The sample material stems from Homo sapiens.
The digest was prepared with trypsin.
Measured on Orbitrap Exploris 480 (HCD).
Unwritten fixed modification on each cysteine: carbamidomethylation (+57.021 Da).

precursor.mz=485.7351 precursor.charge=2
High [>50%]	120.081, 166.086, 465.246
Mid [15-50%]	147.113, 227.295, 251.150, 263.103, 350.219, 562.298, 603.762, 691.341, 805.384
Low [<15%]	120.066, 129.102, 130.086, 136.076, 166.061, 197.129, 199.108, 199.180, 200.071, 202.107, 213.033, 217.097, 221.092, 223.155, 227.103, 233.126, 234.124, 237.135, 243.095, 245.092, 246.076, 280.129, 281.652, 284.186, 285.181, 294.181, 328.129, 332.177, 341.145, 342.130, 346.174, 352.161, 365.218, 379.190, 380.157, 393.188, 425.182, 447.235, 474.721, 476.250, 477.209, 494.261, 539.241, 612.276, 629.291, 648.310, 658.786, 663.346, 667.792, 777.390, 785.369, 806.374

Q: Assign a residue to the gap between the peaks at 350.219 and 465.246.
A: The gap comes to 115.027. The residue that fits is aspartate (D), residue mass 115.027.

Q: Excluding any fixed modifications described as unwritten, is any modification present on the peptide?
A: No, there is none to report.

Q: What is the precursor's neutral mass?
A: 969.456 Da, where the mass equals 2 times (m/z − 1.00728).

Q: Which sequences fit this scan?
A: LHVDPENF [98%]

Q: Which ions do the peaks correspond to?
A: immonium F = 120.081, y1 = 166.086, PE-CO internal = 199.108, a2 = 223.155, PE internal = 227.103, b4^2 = 233.126, HV internal = 237.135, b2 = 251.150, y2-NH3 = 263.103, y2 = 280.129, b5^2 = 281.652, PEN internal = 341.145, DPE internal = 342.130, b6^2 = 346.174, b3 = 350.219, HVD internal = 352.161, b4-H2O = 447.235, b4 = 465.246, b5 = 562.298, a6 = 663.346, b6 = 691.341, a7 = 777.390, b7 = 805.384

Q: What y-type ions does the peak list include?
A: y1 and y2.

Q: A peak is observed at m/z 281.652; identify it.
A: The signal at m/z 281.652 corresponds to b5^2, namely the first 5 residues (LHVDP), charge 2+.